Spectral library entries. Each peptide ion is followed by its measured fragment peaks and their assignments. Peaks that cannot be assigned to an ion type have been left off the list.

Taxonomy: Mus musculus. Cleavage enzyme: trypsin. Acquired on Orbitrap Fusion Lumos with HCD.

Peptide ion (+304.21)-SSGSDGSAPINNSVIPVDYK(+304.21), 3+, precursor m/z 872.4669
169.134, 14 = internal-PV-CO
183.149, 14 = internal-PI-CO
197.129, 5 = internal-PV
211.144, 10 = internal-PI
229.093, 6 = internal-NN
298.115, 13 = internal-NNS-H2O
305.214, 7 = whole tag
312.156, 10 = internal-PVD
316.125, 5 = internal-NNS
325.187, 15 = internal-PIN
392.246, 6 = b(1)+
439.231, 8 = internal-PINN
451.320, 28 = y(1)+
463.269, 12 = y(5)++
526.262, 8 = internal-PINNS
614.384, 35 = y(2)+
729.411, 37 = y(3)+
738.359, 20 = b(5)+
795.383, 7 = b(6)+
828.478, 10 = y(4)+
854.420, 7 = a(7)+
864.400, 11 = b(7)-H2O+
882.413, 39 = b(7)+
925.461, 9 = a(8)+
925.536, 83 = y(5)+
935.440, 28 = b(8)-H2O+
953.450, 100 = b(8)+
1038.615, 18 = y(6)+
1163.588, 17 = b(10)+
Estimated probability: 99%